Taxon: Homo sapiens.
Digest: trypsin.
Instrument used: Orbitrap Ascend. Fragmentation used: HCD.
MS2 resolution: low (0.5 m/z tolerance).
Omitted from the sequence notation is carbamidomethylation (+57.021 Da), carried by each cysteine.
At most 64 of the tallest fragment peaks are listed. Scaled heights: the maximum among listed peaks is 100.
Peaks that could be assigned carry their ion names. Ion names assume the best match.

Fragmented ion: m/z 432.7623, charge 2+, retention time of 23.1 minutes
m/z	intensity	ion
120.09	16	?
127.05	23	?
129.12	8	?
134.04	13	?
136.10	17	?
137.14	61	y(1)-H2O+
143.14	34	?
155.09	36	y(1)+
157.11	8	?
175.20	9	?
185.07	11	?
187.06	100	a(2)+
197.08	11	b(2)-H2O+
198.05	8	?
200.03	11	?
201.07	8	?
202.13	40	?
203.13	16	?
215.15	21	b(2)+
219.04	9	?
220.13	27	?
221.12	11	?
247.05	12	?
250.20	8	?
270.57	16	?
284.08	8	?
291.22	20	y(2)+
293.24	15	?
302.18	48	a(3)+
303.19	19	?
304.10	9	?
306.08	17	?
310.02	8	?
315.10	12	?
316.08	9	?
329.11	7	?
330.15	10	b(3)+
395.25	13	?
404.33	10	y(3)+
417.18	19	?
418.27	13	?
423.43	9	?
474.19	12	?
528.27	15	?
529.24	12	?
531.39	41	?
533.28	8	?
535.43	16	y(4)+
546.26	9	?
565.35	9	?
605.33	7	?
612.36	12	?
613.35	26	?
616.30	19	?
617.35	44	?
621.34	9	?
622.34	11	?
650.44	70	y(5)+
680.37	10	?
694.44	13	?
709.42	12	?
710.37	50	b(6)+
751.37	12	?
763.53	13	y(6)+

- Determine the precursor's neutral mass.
  The calculation (m/z − 1.00728) × 2 returns 863.510 Da.

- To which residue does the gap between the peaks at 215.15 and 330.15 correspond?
  A difference of 115.00 is observed; it matches aspartate (D), residue mass 115.03.

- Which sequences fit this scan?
  TLDMIK[+8.0142]K[+8.0142]
Confidence: 99%
Lower-ranked matches: nothing close